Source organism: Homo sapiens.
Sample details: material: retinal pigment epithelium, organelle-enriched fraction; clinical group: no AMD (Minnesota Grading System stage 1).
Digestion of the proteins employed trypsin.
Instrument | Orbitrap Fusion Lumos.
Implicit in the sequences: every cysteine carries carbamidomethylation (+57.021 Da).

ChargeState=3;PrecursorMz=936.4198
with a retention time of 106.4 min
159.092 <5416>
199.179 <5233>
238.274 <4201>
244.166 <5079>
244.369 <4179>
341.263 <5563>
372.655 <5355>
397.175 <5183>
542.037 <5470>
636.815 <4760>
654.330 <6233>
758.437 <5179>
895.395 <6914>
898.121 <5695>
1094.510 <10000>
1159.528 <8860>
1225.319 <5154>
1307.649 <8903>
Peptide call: [Gln->pyro-Glu]-QDLGEEETEETQQPPLGGEEPTWPK
Confidence: toss-up
Alternative assignments: none
Peaks accounted for: {"y12": 1307.649, "y12(2+)": 654.330, "W immonium": 159.092, "b4": 397.175, "y2": 244.166}